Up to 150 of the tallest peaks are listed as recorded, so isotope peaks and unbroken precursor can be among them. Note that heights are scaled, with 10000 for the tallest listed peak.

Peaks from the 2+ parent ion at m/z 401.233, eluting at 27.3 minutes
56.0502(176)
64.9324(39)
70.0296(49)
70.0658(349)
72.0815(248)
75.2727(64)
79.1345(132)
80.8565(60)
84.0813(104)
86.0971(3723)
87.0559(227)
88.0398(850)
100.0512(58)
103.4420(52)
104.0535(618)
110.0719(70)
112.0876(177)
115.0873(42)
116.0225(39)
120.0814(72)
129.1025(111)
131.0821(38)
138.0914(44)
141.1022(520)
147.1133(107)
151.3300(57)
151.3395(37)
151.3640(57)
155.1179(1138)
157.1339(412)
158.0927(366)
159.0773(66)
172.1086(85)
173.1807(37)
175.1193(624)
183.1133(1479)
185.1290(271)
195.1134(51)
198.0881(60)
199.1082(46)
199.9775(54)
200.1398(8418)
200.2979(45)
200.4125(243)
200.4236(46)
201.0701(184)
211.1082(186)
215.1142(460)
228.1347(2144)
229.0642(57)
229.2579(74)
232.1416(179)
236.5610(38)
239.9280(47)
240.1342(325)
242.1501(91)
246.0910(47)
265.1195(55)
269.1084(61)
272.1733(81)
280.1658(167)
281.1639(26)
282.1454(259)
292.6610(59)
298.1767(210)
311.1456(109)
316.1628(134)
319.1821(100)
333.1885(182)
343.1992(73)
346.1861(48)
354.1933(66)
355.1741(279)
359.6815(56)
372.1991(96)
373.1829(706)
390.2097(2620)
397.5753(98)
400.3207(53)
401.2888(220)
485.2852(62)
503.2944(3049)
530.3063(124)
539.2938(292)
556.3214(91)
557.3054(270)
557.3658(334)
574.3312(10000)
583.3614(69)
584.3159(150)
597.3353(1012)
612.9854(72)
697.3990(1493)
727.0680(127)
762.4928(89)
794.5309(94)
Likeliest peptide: NIAIGTGR - 0.99
Chemical formula: C33H60N12O11
Precursor neutral mass: 800.451 Da
Stretches of unproven order: N1-I2
Peak assignments:
| m/z | ion |
|---|---|
| 574.3312 | y_6 |
| 200.1398 | a_2 |
| 86.0971 | immonium L/I |
| 503.2944 | y_5 |
| 390.2097 | y_4 |
| 228.1347 | b_2 |
| 373.1829 | y_4-NH3 |
| 175.1193 | y_1 |
| 215.1142 | y_2-NH3 |
| 157.1339 | IA-CO internal |
| 158.0927 | y_1-NH3 |
| 185.1290 | IA internal |
| 557.3054 | y_6-NH3 |
| 282.1454 | b_3-NH3 |
| 87.0559 | a_1 |
| 211.1082 | b_2-NH3 |
| 333.1885 | y_3 |
| 232.1416 | y_2 |
| 112.0876 | immonium R-NH3 |
| 316.1628 | y_3-NH3 |
| 372.1991 | y_4-H2O |
| 556.3214 | y_6-H2O |
| 242.1501 | AIG internal |
| 343.1992 | AIGT internal |
| 159.0773 | GT internal |
| 485.2852 | y_5-H2O |
| 131.0821 | GT-CO internal |
| 281.1639 | b_3-H2O |

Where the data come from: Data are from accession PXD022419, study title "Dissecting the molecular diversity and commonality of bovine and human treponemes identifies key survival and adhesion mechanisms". Cleavage enzyme: trypsin. Instrument of acquisition: Q Exactive.